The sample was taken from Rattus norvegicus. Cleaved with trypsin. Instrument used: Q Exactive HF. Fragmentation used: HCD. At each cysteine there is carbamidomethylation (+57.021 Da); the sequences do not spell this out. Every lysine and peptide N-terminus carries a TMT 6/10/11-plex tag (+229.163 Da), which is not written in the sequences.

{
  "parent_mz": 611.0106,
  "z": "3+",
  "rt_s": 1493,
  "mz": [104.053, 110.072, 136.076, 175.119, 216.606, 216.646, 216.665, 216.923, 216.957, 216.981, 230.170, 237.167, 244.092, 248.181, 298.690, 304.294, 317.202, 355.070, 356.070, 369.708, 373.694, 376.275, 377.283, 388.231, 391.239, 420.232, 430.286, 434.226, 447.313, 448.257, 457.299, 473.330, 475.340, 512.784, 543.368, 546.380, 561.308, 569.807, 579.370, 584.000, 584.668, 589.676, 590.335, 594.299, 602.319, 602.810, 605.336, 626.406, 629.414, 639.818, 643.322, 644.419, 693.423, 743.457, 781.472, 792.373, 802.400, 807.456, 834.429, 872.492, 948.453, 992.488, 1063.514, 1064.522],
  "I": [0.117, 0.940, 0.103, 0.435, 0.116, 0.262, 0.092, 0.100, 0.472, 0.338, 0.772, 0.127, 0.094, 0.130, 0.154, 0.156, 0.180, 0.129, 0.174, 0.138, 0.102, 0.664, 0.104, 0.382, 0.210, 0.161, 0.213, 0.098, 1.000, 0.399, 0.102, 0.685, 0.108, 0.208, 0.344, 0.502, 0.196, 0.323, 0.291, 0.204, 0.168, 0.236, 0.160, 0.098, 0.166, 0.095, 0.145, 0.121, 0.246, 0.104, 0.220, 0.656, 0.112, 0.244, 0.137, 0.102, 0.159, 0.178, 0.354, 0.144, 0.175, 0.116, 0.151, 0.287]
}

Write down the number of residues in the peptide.
Residue count: 12.

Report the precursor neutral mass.
1830.010 Da, which is the difference m/z − 1.00728 multiplied by 3.

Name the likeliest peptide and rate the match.
SLLTHNENM(+15.99)VAK
Chance of being right: 0.99
Competing matches: n/a

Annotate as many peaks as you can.
376.28 y1+; 447.31 y2+; 546.38 y3+; 693.42 y4+; 807.46 y5+; 594.30 y8++; 317.20 b1+; 430.29 b2+; 543.37 b3+; 644.42 b4+; 781.47 b5+; 391.24 b5++; 448.26 b6++; 512.78 b7++; 569.81 b8++; 643.32 b9++; 629.41 y4-CH4SO+; 743.46 y5-CH4SO+; 626.41 b4-H2O+; 589.68 p-CH4SO+++; 605.34 p-NH3+++; 244.09 int NE; 104.05 imm. M; 110.07 imm. H; 230.17 whole tag